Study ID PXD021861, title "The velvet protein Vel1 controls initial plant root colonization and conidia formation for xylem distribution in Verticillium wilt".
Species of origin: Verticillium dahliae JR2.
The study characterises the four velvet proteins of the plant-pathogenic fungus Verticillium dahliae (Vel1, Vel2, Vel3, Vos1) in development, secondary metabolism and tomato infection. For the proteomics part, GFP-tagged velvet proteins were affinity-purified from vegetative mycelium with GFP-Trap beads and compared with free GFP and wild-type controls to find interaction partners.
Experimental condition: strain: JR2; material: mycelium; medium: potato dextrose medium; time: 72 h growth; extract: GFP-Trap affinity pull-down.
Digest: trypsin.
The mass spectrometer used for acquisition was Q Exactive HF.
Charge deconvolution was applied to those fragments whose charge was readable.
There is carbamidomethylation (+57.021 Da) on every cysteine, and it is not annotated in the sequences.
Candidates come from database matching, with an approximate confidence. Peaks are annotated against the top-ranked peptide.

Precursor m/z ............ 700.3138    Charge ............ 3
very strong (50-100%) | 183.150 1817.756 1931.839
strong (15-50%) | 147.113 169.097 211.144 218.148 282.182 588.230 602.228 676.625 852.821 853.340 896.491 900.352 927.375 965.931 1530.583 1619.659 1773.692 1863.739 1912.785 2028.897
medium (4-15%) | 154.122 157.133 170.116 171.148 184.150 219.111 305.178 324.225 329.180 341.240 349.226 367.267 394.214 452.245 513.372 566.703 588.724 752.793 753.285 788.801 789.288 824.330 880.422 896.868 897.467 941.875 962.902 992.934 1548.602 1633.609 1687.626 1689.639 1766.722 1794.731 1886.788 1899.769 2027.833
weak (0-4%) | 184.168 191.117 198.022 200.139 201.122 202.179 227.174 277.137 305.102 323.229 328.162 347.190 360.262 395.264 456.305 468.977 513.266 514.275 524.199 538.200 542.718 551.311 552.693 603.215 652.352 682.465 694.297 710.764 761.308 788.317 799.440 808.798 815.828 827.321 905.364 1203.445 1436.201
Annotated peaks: y1 at 147.113, b2 at 169.097, y2-H2O at 200.139, y2-NH3 at 201.122, y2 at 218.148, b3 at 282.182, y3 at 305.178, int(PIL) at 324.225, a4 at 367.267, b4 at 395.264, y4 at 452.245, y5 at 551.311, precursor-H2O 3+ at 694.297, y7 at 799.440, y13-NH3 2+ at 808.798, y8 at 896.491, y16 2+ at 965.931, b10 at 1203.445, b13-H2O at 1530.583, b13 at 1548.602, y13 at 1633.609, y14-NH3 at 1687.626, b15 at 1794.731, y15 at 1817.756, b16-H2O at 1863.739
Best match: APILACCYSEPFTVFSAK with a calcium ion in place of two protons (+37.947 Da); the site is not settled
Probability correct: 0.90